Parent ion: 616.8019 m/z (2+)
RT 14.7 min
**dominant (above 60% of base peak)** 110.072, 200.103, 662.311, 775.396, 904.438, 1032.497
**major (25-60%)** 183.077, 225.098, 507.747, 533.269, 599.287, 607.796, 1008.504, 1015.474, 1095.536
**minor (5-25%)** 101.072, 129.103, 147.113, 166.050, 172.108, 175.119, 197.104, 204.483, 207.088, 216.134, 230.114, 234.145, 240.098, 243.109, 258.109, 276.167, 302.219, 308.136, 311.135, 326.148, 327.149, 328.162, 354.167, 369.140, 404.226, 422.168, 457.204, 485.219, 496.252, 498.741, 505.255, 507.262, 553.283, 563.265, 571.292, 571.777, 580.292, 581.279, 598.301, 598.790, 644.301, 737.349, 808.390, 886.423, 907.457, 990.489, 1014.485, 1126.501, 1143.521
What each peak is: y1 +K (147.113), y2 +S (234.145), y4 +C[+57.0215]L (507.262), y6 +TE (737.349), y7 +A (808.390), y8 +V (907.457), y9 +T (1008.504), y10 +S (1095.536), b2 +HS (225.098), b3 +T (326.148), b5 +VA (496.252), y1-18 (129.103), y2-18 (216.134), y9-18 (990.489), b2-18 (207.088), b3-18 (308.136), a2 (197.104), precursor-18^2 (607.796), imm H (110.072)
Sequence: HSTVATEC[+57.0215]LSK - confident, 99%
Mods: carbamidomethylation on C8
Elemental formula: C50H85N15O19S
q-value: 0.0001
From protein: Breast cancer type 1 susceptibility protein (BRCA1, P38398)
Position in protein: 1244-1254
Observed mass: 1231.589 Da
Residues whose order the peaks leave open: T6-E7, C8-L9
Another precursor seems to contribute: AQQELEEQTR [z=2] - y1 (175.119), b2 (200.103), y2 (276.167), b3 (328.162), y3 (404.226), b4 (457.204), y4 (533.269), y5 (662.311), y6 (775.396), y7 (904.438), y8 (1032.497)

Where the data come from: The biological material was derived from Homo sapiens. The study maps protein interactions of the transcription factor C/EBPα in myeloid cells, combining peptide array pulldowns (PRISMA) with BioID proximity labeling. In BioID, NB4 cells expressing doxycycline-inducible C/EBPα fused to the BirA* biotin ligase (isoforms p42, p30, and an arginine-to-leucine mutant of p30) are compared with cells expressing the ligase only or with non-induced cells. The sample: strain: NB4; material: cells; extract: neutravidin pulldown of biotinylated proteins; method: BioID, label-free DDA, Q Exactive HF-X. Proteolysis: trypsin. The fragmentation method was HCD.